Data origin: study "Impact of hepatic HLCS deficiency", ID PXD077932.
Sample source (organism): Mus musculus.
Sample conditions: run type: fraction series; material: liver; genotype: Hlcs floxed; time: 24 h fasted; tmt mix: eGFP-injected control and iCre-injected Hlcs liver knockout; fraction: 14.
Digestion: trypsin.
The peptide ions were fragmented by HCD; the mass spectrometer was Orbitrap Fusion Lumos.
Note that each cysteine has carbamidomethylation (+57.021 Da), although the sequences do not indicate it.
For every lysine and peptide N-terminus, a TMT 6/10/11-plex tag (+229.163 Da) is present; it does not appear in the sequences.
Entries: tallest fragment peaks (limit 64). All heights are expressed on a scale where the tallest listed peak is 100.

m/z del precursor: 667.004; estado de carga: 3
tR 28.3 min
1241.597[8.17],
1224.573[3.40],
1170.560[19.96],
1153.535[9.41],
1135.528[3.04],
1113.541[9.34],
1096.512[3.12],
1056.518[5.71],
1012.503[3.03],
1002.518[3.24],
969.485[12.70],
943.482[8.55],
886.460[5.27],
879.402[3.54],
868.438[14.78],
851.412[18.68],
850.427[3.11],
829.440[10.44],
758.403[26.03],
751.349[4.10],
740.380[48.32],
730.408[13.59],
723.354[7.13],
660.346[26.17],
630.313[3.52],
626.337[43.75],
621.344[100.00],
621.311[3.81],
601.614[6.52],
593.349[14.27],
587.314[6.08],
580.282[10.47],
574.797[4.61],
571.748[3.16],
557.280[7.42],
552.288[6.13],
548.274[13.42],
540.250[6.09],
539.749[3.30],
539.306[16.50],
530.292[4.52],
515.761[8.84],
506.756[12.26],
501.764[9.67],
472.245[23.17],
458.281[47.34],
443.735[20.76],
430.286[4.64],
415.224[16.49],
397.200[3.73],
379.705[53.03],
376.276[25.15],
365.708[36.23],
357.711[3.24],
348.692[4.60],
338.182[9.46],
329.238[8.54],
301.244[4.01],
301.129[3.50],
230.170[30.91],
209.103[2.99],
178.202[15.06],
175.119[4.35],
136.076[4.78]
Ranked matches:
1. VEYHAGGSTQNSM[Dioxidation]K	90%
Mods: dioxidation on M13
Chemical formula: C78[13C]8H137N21[15N]2O29S
Theoretical neutral mass: 1997.9882 Da
Explained intensity: 77%
Bond coverage: 13 of 13
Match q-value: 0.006
Source protein: Adenosine kinase (Adk, P55264)
Precursor neutral mass: 1997.990 Da
Order not fixed by the main ion series: none
Fragment matches: 136.076 imm. Y, 209.103 HA internal, 230.170 intact tag, 301.129 YH internal, 301.244 a1, 329.238 b1, 376.276 y1, 379.705 b4^2+, 415.224 b5^2+, 430.286 a2, 443.735 b6^2+, 458.281 b2, 472.245 b7^2+, 506.756 b8-H2O^2+, 515.761 b8^2+, 539.306 y2, 593.349 a3, 621.344 b3, 626.337 y3, 630.313 b10^2+, 723.354 y4-NH3, 730.408 a4, 740.380 y4, 758.403 b4, 829.440 b5, 850.427 y5-H2O, 851.412 y5-NH3, 868.438 y5, 886.460 b6, 943.482 b7, 969.485 y6, 1012.503 b8-H2O, 1056.518 y7, 1096.512 y8-NH3, 1113.541 y8, 1153.535 y9-NH3, 1170.560 y9, 1224.573 y10-NH3, 1241.597 y10